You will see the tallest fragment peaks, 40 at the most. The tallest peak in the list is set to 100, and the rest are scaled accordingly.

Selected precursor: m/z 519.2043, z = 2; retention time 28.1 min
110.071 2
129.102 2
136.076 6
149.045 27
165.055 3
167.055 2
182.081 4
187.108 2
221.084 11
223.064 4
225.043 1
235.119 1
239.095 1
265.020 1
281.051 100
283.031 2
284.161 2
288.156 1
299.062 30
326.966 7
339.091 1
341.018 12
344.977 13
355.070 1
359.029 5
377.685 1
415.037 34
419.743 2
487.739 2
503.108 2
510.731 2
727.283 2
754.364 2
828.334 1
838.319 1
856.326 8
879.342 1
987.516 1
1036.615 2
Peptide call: GTDAHMNEY (good, 90%)
Modified residues: none
Formula: C42H60N12O17S
Calculated monoisotopic mass: 1036.3920 Da
Cleavages seen: 3 of 8
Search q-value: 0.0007
Observed mass: 1036.394 Da
Explained peaks:
110.071 → Imm-H
136.076 → Imm-Y
182.081 → y1
727.283 → b7
828.334 → a8
838.319 → b8-H2O
856.326 → b8
879.342 → y7

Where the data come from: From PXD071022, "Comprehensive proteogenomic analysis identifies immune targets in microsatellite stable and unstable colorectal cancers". The specimen is from Homo sapiens. Conditions of this sample: material: primary tumor tissue (colon); clinical group: colorectal adenocarcinoma; extract: HLA class I peptides (W6/32 immunoprecipitation). Data were acquired on peptides that had not been treated with a protease. Spectrometer: Orbitrap Ascend.